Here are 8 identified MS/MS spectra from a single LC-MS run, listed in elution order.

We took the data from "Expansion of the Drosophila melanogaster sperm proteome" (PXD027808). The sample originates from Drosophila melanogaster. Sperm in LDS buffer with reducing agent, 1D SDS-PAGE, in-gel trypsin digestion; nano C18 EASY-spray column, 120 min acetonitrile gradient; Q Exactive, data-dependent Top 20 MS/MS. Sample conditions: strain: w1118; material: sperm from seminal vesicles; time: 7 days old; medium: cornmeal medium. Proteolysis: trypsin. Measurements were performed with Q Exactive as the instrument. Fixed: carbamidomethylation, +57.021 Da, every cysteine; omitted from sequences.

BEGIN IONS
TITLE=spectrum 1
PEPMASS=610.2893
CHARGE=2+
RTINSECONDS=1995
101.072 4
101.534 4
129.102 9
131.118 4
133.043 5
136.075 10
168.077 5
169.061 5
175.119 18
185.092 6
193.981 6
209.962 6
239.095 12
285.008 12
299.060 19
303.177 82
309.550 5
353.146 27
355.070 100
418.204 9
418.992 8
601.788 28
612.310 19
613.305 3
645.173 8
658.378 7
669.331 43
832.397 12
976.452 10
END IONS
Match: QGTTYGPPN(+0.98)QR
Probability: 99%
Other candidates: nothing close
Formula: C51H78N16O19
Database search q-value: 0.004
Fragment ions: 101.072 -> a1+ | 136.075 -> imm. Y | 168.077 -> b2-H2O+ | 169.061 -> b2-NH3+ | 175.119 -> y1+ | 303.177 -> y2+ | 418.204 -> y3+ | 612.310 -> y5+ | 669.331 -> y6+ | 832.397 -> y7+

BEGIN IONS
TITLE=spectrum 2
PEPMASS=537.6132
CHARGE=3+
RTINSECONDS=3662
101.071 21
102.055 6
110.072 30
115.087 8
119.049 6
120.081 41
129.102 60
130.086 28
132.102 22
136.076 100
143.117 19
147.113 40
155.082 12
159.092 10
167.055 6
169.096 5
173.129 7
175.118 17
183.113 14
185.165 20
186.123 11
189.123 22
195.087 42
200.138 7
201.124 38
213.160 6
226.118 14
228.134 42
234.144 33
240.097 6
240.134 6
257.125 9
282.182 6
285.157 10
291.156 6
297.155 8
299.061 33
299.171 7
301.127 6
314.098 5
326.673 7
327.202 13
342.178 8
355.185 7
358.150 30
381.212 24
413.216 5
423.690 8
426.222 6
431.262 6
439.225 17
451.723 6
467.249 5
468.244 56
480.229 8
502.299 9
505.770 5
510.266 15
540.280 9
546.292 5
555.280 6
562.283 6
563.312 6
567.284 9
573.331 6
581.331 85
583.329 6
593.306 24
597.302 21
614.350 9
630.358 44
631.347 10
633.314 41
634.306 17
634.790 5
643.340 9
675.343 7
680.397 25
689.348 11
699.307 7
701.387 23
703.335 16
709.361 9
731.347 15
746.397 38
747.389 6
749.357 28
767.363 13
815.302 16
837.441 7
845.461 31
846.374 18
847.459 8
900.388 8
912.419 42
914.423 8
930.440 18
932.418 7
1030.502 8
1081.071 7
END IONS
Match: VIDHGASSYVLSFSK picked at isotope +1
Probability: 99%
Other candidates: nothing close
Formula: C73H112N18O23
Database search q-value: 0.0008
Fragment ions: 110.072 -> imm. H | 120.081 -> imm. F | 129.102 -> y1-H2O+ | 130.086 -> y1-NH3+ | 136.076 -> imm. Y | 147.113 -> y1+ | 185.165 -> a2+ | 213.160 -> b2+ | 234.144 -> y2+ | 297.155 -> b6++ | 381.212 -> y3+ | 468.244 -> y4+ | 563.312 -> y5-H2O+ | 581.331 -> y5+ | 593.306 -> b6+ | 633.314 -> y12-NH3++ | 680.397 -> y6+ | 749.357 -> b8-H2O+ | 767.363 -> b8+ | 912.419 -> b9-H2O+ | 930.440 -> b9+

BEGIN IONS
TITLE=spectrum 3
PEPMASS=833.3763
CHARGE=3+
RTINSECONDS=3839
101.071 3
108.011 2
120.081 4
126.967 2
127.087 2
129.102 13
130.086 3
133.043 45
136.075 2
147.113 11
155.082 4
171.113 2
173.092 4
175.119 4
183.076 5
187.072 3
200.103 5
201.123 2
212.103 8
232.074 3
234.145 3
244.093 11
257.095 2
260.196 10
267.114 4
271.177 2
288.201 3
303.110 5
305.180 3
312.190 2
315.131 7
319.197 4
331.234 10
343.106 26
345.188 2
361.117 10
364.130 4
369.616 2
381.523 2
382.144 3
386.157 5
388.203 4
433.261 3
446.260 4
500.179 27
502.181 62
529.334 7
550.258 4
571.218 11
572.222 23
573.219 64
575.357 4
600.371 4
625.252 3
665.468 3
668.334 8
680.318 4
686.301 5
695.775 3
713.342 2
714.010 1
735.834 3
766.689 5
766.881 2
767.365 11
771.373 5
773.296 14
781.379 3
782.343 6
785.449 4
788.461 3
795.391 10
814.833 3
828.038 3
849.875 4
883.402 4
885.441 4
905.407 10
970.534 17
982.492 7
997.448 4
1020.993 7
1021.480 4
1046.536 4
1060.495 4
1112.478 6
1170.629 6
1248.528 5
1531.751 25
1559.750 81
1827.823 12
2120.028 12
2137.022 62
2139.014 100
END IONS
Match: EACPTIQDLTEKN(+0.98)DVDFSEASK
Probability: 85%
Other candidates: something else, probability 15%
Formula: C104H164N26O43S
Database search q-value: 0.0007
Fragment ions: 101.071 -> imm. Q | 120.081 -> imm. F | 129.102 -> y1-H2O+ | 130.086 -> y1-NH3+ | 133.043 -> imm. C(cam) | 147.113 -> y1+ | 173.092 -> a2+ | 183.076 -> b2-H2O+ | 234.145 -> y2+ | 305.180 -> y3+ | 343.106 -> b3-H2O+ | 361.117 -> b3+ | 668.334 -> y6+ | 713.342 -> y19+++ | 735.834 -> y13++ | 766.689 -> y20+++ | 782.343 -> b7-H2O+ | 905.407 -> y16-NH3++ | 997.448 -> y9+ | 1020.993 -> y18++ | 1060.495 -> y19-H2O++ | 1112.478 -> y10+ | 2120.028 -> y19-H2O+

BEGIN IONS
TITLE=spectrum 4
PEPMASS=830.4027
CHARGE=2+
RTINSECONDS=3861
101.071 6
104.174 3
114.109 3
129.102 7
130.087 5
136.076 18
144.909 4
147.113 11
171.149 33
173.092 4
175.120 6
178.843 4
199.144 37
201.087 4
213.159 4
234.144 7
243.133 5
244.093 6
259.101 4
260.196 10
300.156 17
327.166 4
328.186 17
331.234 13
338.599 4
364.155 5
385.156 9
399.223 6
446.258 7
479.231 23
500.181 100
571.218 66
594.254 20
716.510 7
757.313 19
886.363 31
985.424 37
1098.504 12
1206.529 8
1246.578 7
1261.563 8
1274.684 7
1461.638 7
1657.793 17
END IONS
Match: VVEAYLVEYN(+0.98)NMSK
Probability: 95%
Other candidates: nothing close
Formula: C74H114N16O25S
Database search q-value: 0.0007
Fragment ions: 129.102 -> y1-H2O+ | 130.087 -> y1-NH3+ | 136.076 -> imm. Y | 147.113 -> y1+ | 171.149 -> a2+ | 173.092 -> int EA-CO | 199.144 -> b2+ | 201.087 -> int EA | 213.159 -> int LV | 234.144 -> y2+ | 300.156 -> int VEA | 328.186 -> b3+ | 399.223 -> b4+ | 479.231 -> y4+ | 594.254 -> y5+ | 757.313 -> y6+ | 886.363 -> y7+ | 985.424 -> y8+ | 1098.504 -> y9+ | 1261.563 -> y10+ | 1461.638 -> y12+

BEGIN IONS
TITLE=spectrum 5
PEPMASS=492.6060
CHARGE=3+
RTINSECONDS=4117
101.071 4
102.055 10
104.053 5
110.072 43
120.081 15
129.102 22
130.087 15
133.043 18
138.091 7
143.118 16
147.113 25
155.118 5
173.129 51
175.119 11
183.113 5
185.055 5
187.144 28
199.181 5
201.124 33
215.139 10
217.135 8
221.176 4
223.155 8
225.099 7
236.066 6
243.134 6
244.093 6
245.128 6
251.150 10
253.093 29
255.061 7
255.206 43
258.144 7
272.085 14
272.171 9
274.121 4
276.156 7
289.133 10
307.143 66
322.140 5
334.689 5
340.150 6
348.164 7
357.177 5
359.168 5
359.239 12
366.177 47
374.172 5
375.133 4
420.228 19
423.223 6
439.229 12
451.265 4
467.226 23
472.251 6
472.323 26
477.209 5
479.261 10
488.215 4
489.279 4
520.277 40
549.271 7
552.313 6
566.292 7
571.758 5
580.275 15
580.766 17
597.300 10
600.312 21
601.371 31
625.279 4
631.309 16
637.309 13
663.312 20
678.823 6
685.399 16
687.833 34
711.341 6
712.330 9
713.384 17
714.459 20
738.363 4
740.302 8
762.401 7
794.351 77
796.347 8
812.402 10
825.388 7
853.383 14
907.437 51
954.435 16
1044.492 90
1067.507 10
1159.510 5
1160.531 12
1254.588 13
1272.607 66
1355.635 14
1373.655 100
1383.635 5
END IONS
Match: SDRLQLLEPFEK picked at isotope +1
Probability: 90%
Other candidates: nothing close
Formula: C66H107N17O21
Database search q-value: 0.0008
Fragment ions: 101.071 -> imm. Q | 102.055 -> imm. E | 120.081 -> imm. F | 129.102 -> y1-H2O+ | 130.087 -> y1-NH3+ | 147.113 -> y1+ | 185.055 -> b2-H2O+ | 258.144 -> y2-H2O+ | 276.156 -> y2+ | 359.168 -> b3+ | 423.223 -> y3+ | 472.251 -> b4+ | 520.277 -> y4+ | 600.312 -> b5+ | 631.309 -> y5-H2O+ | 685.399 -> a6+ | 713.384 -> b6+ | 762.401 -> y6+

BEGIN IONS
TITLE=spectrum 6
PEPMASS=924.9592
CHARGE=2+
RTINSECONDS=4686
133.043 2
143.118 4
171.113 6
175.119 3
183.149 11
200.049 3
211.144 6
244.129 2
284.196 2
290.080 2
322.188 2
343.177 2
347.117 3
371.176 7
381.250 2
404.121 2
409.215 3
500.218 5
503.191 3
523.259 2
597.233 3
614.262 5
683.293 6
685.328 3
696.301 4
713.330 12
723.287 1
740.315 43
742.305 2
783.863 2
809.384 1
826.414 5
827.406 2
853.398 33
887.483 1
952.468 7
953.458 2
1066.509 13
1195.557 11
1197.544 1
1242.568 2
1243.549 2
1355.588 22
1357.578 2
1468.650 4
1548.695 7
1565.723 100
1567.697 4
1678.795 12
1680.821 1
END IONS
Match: GLIPLCENVIGCNSFR
Probability: 99%
Other candidates: nothing close
Formula: C79H129N23O24S2
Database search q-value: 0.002
Fragment ions: 133.043 -> imm. C(cam) | 143.118 -> a2+ | 171.113 -> b2+ | 175.119 -> y1+ | 183.149 -> int IP-CO | 211.144 -> int IP | 284.196 -> b3+ | 290.080 -> int CE | 322.188 -> y2+ | 371.176 -> int PLC | 381.250 -> b4+ | 404.121 -> int CEN | 409.215 -> y3+ | 500.218 -> int PLCE | 503.191 -> int CENV | 523.259 -> y4+ | 614.262 -> int PLCEN | 683.293 -> y5+ | 713.330 -> int PLCENV | 723.287 -> y6-NH3+ | 740.315 -> y6+ | 853.398 -> y7+ | 952.468 -> y8+ | 1066.509 -> y9+ | 1195.557 -> y10+ | 1355.588 -> y11+ | 1548.695 -> y13-NH3+ | 1565.723 -> y13+ | 1678.795 -> y14+

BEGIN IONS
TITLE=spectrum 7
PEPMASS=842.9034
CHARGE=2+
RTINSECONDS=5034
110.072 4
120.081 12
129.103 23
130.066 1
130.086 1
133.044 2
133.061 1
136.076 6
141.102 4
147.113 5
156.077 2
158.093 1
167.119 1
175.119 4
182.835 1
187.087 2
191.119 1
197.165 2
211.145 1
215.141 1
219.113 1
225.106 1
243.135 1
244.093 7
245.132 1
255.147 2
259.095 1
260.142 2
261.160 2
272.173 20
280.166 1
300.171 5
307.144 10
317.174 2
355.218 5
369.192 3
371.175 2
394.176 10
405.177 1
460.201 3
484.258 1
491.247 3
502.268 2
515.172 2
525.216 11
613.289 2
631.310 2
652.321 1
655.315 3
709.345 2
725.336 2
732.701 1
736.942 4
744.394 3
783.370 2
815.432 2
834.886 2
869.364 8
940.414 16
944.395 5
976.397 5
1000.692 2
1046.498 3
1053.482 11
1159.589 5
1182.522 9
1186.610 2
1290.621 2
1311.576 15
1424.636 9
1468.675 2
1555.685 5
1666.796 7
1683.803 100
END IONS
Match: KMIEEIACAIMSCK picked at isotope +1
Probability: 99%
Other candidates: nothing close
Formula: C69H122N18O22S4
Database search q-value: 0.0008
Fragment ions: 129.103 -> y1-H2O+ | 130.086 -> y1-NH3+ | 133.044 -> imm. C(cam) | 147.113 -> y1+ | 260.142 -> b2+ | 307.144 -> y2+ | 355.218 -> b3-H2O+ | 394.176 -> y3+ | 484.258 -> b4-H2O+ | 502.268 -> b4+ | 525.216 -> y4+ | 631.310 -> b5+ | 709.345 -> y6+ | 744.394 -> b6+ | 815.432 -> b7+ | 869.364 -> y7+ | 940.414 -> y8+ | 1046.498 -> b9+ | 1053.482 -> y9+ | 1159.589 -> b10+ | 1182.522 -> y10+ | 1290.621 -> b11+ | 1311.576 -> y11+ | 1424.636 -> y12+ | 1555.685 -> y13+

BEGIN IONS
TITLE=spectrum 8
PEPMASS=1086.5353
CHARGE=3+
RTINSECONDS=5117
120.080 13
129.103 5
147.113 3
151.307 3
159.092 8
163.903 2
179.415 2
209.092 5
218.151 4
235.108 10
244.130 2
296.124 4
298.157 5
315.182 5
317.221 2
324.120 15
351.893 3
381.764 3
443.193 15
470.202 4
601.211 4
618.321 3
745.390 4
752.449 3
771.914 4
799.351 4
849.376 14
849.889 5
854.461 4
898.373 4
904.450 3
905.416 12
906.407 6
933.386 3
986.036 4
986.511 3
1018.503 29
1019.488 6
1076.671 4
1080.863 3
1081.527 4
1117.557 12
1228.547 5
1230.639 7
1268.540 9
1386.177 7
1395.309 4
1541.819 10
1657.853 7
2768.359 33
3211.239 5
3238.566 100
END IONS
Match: QPDFPGDESDVVWKDPTLLVICQNADVAK picked at isotope +1
Probability: 90%
Other candidates: nothing close
Formula: C144H222N36O48S
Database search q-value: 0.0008
Fragment ions: 120.080 -> imm. F | 129.103 -> y1-H2O+ | 147.113 -> y1+ | 159.092 -> imm. W | 209.092 -> b2-NH3+ | 218.151 -> y2+ | 317.221 -> y3+ | 324.120 -> b3-NH3+ | 470.202 -> b4-H2O+ | 601.211 -> int PGDESD | 745.390 -> y7+ | 849.376 -> b15-H2O++ | 905.416 -> y8+ | 986.036 -> y17++ | 1018.503 -> y9+ | 1117.557 -> y10+ | 1230.639 -> y11+ | 1268.540 -> b12-H2O+ | 1541.819 -> y14+